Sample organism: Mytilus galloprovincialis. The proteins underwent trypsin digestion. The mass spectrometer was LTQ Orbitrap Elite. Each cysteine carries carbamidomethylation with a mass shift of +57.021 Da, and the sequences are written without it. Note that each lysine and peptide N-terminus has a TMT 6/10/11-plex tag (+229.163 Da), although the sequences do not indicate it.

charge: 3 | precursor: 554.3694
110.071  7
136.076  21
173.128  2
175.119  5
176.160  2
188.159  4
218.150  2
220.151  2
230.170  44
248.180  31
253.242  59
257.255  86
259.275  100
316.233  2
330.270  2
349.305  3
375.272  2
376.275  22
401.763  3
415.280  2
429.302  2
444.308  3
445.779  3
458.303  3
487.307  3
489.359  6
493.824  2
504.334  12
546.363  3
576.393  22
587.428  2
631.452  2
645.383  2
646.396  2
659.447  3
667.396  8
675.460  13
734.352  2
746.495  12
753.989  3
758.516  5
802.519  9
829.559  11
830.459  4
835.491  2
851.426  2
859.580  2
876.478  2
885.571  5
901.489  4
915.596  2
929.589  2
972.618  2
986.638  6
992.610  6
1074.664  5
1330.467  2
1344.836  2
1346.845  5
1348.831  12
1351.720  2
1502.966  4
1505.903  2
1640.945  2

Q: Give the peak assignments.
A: 230.170 -> tag ion, 376.275 -> y1, 401.763 -> b3(2+), 458.303 -> b4(2+), 489.359 -> y2, 493.824 -> b5(2+), 576.393 -> y3, 587.428 -> b1, 675.460 -> y4, 746.495 -> y5, 802.519 -> b3, 859.580 -> y6, 915.596 -> b4, 986.638 -> b5, 1074.664 -> y8

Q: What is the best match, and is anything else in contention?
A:
* KTNIAVSLK [0.99]

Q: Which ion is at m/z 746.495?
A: The identity of the m/z 746.495 peak is y5: the last 5 residues (AVSLK), charge 1+.